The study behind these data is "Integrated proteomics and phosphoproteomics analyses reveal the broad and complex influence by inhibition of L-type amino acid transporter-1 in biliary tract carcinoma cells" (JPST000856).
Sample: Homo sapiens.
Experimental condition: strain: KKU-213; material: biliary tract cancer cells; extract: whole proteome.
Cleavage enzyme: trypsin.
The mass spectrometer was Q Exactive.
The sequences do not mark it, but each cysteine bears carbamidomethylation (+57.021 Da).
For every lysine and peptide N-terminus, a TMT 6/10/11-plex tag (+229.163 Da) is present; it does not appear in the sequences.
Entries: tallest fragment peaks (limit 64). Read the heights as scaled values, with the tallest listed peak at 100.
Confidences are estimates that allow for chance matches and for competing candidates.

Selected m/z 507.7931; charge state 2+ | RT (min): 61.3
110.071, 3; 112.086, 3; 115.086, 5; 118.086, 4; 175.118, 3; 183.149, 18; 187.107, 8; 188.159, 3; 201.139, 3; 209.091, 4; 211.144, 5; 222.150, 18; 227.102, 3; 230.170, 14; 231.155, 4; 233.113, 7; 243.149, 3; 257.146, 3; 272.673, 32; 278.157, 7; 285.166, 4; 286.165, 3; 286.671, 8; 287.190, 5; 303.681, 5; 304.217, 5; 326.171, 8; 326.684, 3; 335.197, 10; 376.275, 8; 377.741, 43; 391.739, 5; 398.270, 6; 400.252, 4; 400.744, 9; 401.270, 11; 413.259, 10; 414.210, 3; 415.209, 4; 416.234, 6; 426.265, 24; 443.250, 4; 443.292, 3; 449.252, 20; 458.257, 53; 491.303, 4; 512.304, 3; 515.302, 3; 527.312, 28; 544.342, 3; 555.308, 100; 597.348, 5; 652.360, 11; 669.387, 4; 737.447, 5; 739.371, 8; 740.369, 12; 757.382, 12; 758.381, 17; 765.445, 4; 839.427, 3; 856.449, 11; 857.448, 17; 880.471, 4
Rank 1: GREPIDV
How sure: almost certain, 99%
Also possible: nothing close
Modified residues: only the fixed ones
Precursor mass error: +0.8 ppm
Backbone bonds with an ion: 6 of 6
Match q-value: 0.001
Taxon: Homo sapiens
Observed mass: 1013.572 Da
Residues the ladder does not order: none
Assignments: 112.09 is imm(R-NH3) | 118.09 is y1 | 230.17 is whole tag | 233.11 is y2 | 287.19 is b1 | 326.17 is int. PID | 326.68 is b4-NH3^2 | 335.20 is b4^2 | 391.74 is b5^2 | 426.27 is b2-NH3 | 443.25 is y4 | 443.29 is b2 | 449.25 is b6^2 | 544.34 is a3 | 555.31 is b3-NH3 | 652.36 is b4-NH3 | 669.39 is b4 | 765.45 is b5-NH3 | 880.47 is b6-NH3